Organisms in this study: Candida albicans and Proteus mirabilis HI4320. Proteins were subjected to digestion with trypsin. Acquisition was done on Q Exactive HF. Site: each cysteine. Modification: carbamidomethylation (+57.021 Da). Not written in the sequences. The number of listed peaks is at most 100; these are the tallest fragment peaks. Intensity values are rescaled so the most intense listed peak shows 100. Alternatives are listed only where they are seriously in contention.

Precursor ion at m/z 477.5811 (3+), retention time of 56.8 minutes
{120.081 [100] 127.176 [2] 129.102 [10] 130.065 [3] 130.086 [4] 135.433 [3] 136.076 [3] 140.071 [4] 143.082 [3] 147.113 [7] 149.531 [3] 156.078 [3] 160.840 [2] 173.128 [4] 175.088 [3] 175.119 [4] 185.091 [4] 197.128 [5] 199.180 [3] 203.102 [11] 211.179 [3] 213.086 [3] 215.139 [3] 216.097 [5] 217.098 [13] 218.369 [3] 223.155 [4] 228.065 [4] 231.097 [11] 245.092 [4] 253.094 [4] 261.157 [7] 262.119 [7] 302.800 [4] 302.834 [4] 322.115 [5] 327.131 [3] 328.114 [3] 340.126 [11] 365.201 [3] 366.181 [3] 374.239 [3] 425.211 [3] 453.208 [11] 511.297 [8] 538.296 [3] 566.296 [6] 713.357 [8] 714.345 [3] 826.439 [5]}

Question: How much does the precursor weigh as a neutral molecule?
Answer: Using (m/z − 1.00728) × 3, the mass is 1429.721 Da.

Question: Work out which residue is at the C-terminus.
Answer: Residue: lysine (K).

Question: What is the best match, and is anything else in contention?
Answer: FNTEIISDHINK, 0.99

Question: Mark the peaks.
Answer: immonium F 120.081 | y(1)-H2O+ 129.102 | y(1)-NH3+ 130.086 | y(1)+ 147.113 | int. TE-CO 203.102 | int. TE-H2O 213.086 | int. NT 216.097 | int. TE 231.097 | b(2)-NH3+ 245.092 | int. DH 253.094 | y(2)+ 261.157 | b(2)+ 262.119 | int. SDH-H2O 322.115 | int. SDH 340.126 | y(3)+ 374.239 | int. ISDH 453.208 | y(4)+ 511.297 | y(6)+ 713.357 | y(7)+ 826.439

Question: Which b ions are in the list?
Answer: b2.

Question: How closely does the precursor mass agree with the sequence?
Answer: The error is +0.9 ppm, given a calculated m/z of 477.5807.